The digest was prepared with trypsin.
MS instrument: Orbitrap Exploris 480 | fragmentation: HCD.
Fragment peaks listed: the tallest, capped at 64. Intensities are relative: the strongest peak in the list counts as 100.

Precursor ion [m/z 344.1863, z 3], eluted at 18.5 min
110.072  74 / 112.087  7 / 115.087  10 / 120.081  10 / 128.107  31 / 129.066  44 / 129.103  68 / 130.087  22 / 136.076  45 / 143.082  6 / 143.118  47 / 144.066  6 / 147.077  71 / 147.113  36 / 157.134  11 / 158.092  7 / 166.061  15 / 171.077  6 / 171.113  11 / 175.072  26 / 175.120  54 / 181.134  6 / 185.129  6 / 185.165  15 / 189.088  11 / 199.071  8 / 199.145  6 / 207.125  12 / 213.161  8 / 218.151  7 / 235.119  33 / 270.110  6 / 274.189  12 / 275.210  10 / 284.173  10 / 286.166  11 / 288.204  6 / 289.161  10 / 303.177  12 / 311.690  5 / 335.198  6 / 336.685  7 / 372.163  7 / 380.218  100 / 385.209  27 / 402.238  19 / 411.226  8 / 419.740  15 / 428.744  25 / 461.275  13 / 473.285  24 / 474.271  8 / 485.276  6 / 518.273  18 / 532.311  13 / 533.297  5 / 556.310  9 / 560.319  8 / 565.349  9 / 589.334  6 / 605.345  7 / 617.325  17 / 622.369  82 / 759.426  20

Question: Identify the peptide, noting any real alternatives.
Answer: SSPHGYKVR (99%)

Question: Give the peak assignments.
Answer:
imm(H): 110.072
imm(R-NH3): 112.087
imm(Y): 136.076
a2: 147.077
y1-NH3: 158.092
b2: 175.072
y1: 175.120
int. PH-CO: 207.125
int. PH: 235.119
y2: 274.189
y7^3+: 286.166
y5-NH3^2+: 303.177
y5^2+: 311.690
y6^2+: 380.218
y7^2+: 428.744
y4: 565.349
y5-NH3: 605.345
y5: 622.369
y6: 759.426